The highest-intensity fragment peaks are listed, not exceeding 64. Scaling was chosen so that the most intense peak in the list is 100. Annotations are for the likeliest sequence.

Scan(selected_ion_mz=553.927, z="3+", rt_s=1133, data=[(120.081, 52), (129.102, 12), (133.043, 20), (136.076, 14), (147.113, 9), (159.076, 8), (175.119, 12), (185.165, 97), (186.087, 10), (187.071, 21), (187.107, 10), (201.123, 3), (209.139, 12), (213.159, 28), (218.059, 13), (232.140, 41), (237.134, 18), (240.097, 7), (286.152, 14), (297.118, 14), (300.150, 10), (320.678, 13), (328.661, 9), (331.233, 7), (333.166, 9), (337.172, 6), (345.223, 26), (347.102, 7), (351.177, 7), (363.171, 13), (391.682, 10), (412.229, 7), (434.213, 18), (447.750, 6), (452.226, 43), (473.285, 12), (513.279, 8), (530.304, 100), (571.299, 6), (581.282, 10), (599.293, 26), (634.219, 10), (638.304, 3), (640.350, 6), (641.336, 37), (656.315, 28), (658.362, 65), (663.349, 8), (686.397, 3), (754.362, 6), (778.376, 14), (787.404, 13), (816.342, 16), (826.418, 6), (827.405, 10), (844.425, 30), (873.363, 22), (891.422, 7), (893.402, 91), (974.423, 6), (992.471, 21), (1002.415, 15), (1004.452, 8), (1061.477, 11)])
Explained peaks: 175.119: y1 +R, 232.140: y2 +G, 345.223: y3 +L, 473.285: y4 +Q, 530.304: y5 +G, 658.362: y6 +Q, 787.404: y7 +E, 844.425: y8 +G, 1004.452: y9 +C(+57.02), 1061.477: y10 +G, 237.134: b2 +HV, 351.177: b3 +N, 452.226: b4 +T, 599.293: b5 +F, 300.150: b5^2, 656.315: b6 +G, 328.661: b6^2, 816.342: b7 +C(+57.02), 873.363: b8 +G, 1002.415: b9 +E, 513.279: y5-NH3, 641.336: y6-NH3, 826.418: y8-H2O, 827.405: y8-NH3, 333.166: b3-H2O, 434.213: b4-H2O, 581.282: b5-H2O, 638.304: b6-H2O, 209.139: a2, 571.299: a5, 159.076: int. GE-CO, 186.087: int. QG, 187.071: int. GE, 218.059: int. GC(+57.02), 347.102: int. C(+57.02)GE, 120.081: F immonium, 133.043: C(cam) immonium
Peptide: HVNTFGC(+57.02)GEQGQLGR (prob. 99%)
PTMs: carbamidomethylation on C7; Elemental formula: C68H106N24O23S; Share of listed intensity explained: 63%; Bonds covered: 13 of 14; Protein match: RCC1-like domain-containing protein (NEZAVI_LOCUS6676, A0A9P0H7A1); Position in protein: 196-210; Organism: Nezara viridula; Precursor neutral mass: 1658.759 Da; Residues whose order the peaks leave open: H1-V2

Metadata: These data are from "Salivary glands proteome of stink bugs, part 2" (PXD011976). Sampled organism(s): Nezara viridula. Sample details: material: salivary glands; sex and stage: mature female; extract: soluble protein extract, trypsin digest. Digest: trypsin. Spectrometer: Q Exactive Plus.